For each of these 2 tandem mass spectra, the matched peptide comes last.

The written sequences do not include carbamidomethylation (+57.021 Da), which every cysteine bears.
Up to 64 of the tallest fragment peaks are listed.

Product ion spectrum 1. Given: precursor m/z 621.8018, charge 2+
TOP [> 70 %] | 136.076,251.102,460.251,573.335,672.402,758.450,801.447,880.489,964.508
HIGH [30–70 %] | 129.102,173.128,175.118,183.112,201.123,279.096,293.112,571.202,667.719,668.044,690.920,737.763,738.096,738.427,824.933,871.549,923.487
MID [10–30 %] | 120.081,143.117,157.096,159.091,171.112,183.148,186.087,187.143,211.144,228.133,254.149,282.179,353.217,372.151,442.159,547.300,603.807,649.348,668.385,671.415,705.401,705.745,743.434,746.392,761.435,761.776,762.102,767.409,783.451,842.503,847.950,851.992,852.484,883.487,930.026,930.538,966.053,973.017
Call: DYYEVLGVER (confidence 99%)
Modified residues: none | Stretches of unproven order: D1-Y2, G7-E9
Peak identities:
136.076,Y immonium
175.118,y1
251.102,a2
279.096,b2
442.159,b3
460.251,y4
571.202,b4
573.335,y5
672.402,y6
801.447,y7
964.508,y8

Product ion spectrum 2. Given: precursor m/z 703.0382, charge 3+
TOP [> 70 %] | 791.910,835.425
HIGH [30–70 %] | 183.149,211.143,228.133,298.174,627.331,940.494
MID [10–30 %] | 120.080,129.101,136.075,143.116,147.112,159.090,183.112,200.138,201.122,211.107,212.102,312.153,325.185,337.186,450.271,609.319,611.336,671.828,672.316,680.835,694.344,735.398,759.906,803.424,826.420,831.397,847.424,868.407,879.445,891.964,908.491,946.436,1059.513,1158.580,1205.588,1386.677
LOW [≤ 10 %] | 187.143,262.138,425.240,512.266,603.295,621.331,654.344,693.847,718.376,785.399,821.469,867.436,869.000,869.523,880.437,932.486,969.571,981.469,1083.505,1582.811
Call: INPLSPVDLVIDHSVM[Oxidation]VDK (confidence 99%)
Modified residues: oxidation on M16 | Stretches of unproven order: I1-N2, P6-V7, D8-L9, S14-V17
Peak identities:
129.101,y1-H2O
147.112,y1
183.112,int. LS-H2O
183.149,int. PL-CO
200.138,a2
201.122,int. LS
211.107,b2-NH3
211.143,int. PL
212.102,int. NP
228.133,b2
262.138,y2
298.174,int. PLS
312.153,int. PVD
325.185,b3
425.240,int. PVDL
609.319,int. PLSPVD
627.331,y11-H2O 2+
693.847,y12 2+
694.344,y6
759.906,y14-CH4SO 2+
791.910,y14 2+
803.424,y15-CH4SO 2+
826.420,y15-H2O 2+
831.397,y7
835.425,y15 2+
891.964,y16 2+
908.491,y17-CH4SO 2+
940.494,y17 2+
946.436,y8
1059.513,y9
1158.580,y10
1386.677,y12
1582.811,y14

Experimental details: Proteolysis: trypsin. The fragmentation method was HCD, and the measurements were made on LTQ Orbitrap Elite.